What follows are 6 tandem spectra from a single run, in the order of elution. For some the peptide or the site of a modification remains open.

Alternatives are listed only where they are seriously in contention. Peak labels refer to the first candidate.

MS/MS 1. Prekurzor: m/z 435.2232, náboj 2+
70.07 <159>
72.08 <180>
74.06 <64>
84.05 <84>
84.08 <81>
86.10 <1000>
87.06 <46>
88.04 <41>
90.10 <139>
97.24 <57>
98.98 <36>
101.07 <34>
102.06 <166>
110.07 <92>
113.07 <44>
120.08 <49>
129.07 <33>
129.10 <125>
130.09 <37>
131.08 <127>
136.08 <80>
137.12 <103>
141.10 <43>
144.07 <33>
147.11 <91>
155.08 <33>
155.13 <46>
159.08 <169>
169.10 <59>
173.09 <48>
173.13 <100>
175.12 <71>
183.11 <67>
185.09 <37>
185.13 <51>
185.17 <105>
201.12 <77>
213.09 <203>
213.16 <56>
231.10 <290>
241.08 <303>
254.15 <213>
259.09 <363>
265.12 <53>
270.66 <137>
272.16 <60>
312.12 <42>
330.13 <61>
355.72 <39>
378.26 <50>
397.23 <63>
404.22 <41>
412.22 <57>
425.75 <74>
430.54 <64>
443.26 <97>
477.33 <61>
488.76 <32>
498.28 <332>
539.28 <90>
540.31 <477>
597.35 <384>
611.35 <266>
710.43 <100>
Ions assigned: 147.11 y1 +K, 443.26 y4 +PAQ, 540.31 y5 +P, 270.66 y5^2, 611.35 y6 +A, 259.09 b2 +(ac)-SE, 330.13 b3 +A, 129.10 y1-18, 130.09 y1-17, 241.08 b2-18, 312.12 b3-18, 102.06 a1, 231.10 a2, 70.07 imm. P, 84.05 imm. E-18, 84.08 imm. K-17, 101.07 imm. Q
Putative IDs:
1. (ac)-SEAPPAQK | leaning

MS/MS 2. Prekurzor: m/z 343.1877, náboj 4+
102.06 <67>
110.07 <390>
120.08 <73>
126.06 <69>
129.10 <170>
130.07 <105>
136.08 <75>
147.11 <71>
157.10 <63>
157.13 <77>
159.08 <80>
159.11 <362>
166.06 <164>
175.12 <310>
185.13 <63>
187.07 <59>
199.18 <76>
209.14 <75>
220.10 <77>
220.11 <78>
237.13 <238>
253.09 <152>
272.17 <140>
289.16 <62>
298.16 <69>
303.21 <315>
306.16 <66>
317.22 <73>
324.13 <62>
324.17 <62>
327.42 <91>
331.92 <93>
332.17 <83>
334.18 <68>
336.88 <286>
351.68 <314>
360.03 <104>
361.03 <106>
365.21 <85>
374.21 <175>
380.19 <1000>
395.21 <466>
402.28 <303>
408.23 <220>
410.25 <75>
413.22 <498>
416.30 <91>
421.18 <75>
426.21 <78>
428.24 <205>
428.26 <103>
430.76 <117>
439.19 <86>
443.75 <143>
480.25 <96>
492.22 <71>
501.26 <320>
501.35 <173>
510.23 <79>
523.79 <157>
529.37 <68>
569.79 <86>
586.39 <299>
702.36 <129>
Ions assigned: 185.13 y1 +R(+10), 374.21 y5^2, 430.76 y6^2 +L, 523.79 y8^2 +DA, 395.21 y9^3 +H, 428.24 y10^3 +V, 324.17 b3 +SVH, 439.19 b4 +D, 220.10 b4^2, 510.23 b5 +A, 306.16 b3-18, 421.18 b4-18, 492.22 b5-18, 159.11 a2, 324.13 internal HDA, 110.07 imm. H
Putative IDs:
1. SVHDALC(nem)VVK(+8)R(+10) | fairly confident
Modified residues: N-ethylmaleimide on C7, a heavy SILAC label on K10 and a heavy SILAC label on R11; Chemical formula: C46[13C]12H98N12[15N]6O17S; Error: -6.2 ppm; Cleavages seen: 7 of 10

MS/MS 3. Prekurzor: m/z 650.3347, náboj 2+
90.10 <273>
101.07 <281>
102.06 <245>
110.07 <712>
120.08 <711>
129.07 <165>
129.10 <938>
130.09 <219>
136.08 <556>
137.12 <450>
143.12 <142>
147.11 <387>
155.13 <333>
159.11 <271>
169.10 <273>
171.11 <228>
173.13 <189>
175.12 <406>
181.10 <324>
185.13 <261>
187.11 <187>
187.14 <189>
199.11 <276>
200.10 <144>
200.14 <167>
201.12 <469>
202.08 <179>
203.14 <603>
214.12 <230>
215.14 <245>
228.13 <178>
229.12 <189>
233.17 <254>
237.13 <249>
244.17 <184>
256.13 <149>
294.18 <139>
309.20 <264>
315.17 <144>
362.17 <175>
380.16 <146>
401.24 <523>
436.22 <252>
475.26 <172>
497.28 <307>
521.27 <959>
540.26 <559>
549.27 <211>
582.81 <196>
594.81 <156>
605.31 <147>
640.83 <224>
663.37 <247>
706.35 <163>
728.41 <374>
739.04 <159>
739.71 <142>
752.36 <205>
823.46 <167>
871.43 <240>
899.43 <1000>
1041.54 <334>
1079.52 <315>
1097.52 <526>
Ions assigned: 203.14 y2 +LA, 401.24 y4 +PT, 214.12 b2 +VN, 752.36 b6, 899.43 b7 +F, 1097.52 b9 +PT, 549.27 b9^2, 185.13 y2-18, 1079.52 b9-18, 540.26 b9-18^2, 871.43 a7, 101.07 imm. Q, 102.06 imm. E, 120.08 imm. F
Putative IDs:
1. VNDER(+10)QFPTLA | tentative

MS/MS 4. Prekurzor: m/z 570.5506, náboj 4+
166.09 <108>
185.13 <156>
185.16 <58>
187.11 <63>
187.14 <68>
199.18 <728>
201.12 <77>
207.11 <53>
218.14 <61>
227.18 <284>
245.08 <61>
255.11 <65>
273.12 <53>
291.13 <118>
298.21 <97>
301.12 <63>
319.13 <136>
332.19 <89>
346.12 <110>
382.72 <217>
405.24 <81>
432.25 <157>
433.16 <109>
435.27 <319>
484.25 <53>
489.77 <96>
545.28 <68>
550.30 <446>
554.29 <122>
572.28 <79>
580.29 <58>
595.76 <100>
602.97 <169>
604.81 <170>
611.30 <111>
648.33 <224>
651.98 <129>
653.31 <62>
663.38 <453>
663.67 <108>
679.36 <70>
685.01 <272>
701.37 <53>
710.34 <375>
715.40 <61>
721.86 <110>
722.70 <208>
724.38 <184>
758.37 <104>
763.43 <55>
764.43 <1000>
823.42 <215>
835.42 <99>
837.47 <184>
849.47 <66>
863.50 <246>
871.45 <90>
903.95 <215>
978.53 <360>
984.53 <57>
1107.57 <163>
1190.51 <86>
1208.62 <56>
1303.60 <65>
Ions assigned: 185.13 y1 +R(+10), 298.21 y2 +I, 435.27 y3 +H, 218.14 y3^2, 550.30 y4 +D, 663.38 y5 +L, 332.19 y5^2, 764.43 y6 +T, 382.72 y6^2, 863.50 y7 +V, 432.25 y7^2, 978.53 y8 +D, 489.77 y8^2, 1107.57 y9 +E, 554.29 y9^2, 1208.62 y10 +T, 604.81 y10^2, 648.33 y11^2 +S, 721.86 y12^2 +F, 835.42 y15^2 +GGL, 903.95 y16^2 +H, 602.97 y16^3, 651.98 y17^3 +M(ox), 685.01 y18^3 +V, 722.70 y19^3 +L, 227.18 b2 +IL, 724.38 b7, 837.47 b8 +L, 984.53 b9 +F, 545.28 y9-18^2, 199.18 a2, 201.12 internal VT, 245.08 internal ED, 346.12 internal TED, 433.16 internal STED
Putative IDs:
1. ILVM(ox)HGGLFSTEDVTLDHIR(+10) | confident
Modified residues: oxidation on M4 and a heavy SILAC label on R20; Chemical formula: C94[13C]6H161N23[15N]4O31S; Error: +3.4 ppm; Cleavages seen: 18 of 19

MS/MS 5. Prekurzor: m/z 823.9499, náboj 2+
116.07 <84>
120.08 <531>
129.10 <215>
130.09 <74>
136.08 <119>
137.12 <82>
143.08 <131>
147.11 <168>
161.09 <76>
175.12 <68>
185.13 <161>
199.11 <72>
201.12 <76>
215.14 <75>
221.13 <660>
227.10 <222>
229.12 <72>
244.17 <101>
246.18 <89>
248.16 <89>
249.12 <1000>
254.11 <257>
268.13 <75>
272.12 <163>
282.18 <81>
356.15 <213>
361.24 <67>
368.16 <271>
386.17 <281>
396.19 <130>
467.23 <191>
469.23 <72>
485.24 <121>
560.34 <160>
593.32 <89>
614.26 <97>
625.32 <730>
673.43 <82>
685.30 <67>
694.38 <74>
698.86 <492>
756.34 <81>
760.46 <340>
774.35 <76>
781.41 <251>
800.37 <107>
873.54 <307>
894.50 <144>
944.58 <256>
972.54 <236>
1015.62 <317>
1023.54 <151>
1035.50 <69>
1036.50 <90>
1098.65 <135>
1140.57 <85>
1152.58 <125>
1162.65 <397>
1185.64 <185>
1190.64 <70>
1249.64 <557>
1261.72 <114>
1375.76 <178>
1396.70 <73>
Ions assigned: 147.11 y1 +K, 246.18 y2 +V, 560.34 y5 +SNI, 673.43 y6 +I, 760.46 y7 +S, 873.54 y8 +L, 944.58 y9 +A, 1015.62 y10 +A, 1162.65 y11 +M(ox), 1261.72 y12 +V, 1375.76 y13 +N, 272.12 b2 +(ac)-TQ, 386.17 b3 +N, 485.24 b4 +V, 774.35 b7 +M(ox)AA, 129.10 y1-18, 130.09 y1-17, 1098.65 y11-64, 254.11 b2-18, 368.16 b3-18, 467.23 b4-18, 614.26 b5-18, 685.30 b6-18, 756.34 b7-18, 1023.54 b10-64, 116.07 a1
Putative IDs:
1. (ac)-TQNVM(ox)AALSISNIVK | tentative

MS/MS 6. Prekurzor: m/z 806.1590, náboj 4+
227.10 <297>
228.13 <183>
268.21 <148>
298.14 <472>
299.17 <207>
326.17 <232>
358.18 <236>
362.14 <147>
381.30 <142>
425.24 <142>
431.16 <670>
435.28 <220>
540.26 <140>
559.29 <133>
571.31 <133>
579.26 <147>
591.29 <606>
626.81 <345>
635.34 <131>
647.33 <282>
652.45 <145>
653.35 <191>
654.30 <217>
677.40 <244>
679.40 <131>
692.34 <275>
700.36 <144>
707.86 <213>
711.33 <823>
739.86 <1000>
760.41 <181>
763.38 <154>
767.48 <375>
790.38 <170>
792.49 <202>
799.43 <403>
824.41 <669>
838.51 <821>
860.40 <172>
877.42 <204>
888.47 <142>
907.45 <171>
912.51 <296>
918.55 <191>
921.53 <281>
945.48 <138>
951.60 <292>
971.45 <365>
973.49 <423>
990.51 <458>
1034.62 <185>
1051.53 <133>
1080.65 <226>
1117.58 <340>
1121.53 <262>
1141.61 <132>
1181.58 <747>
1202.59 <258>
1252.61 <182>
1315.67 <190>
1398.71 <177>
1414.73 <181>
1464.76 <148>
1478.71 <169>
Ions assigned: 971.45 y8, 1181.58 y10 +PI, 591.29 y10^2, 1252.61 y11 +A, 626.81 y11^2, 1478.71 y13 +PE, 739.86 y13^2, 790.38 y14^2 +T, 579.26 b5, 692.34 b6 +L, 763.38 b7 +A, 877.42 b8 +N, 990.51 b9 +L, 1202.59 b11 +PD, 1315.67 b12 +L, 1414.73 b13 +V, 860.40 b8-17, 973.49 b9-17, 298.14 internal PEA, 299.17 internal LAN, 326.17 internal LPD, 425.24 internal PDLV, 653.35 internal PDLVLD
Putative IDs:
1. GFNM(ox)LLANLPDLVLDTPEAPIMLGNFM(diox)AR | doubtful
2. GFNM(ox)LLANLPDLVLDTPEAPIM(diox)LGNFMAR | doubtful
The fragments leave the site open.

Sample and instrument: Sample organism: Drosophila melanogaster. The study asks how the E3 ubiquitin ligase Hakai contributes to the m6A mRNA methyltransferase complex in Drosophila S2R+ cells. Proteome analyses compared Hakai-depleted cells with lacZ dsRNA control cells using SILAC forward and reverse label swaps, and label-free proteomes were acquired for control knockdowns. Sample conditions: strain: S2R+; material: cells; silac mix: Hakai knockdown (heavy) vs lacZ control knockdown (light), forward. The digest was prepared with trypsin. Peptides were fragmented with HCD and the spectra were recorded on Q Exactive Plus.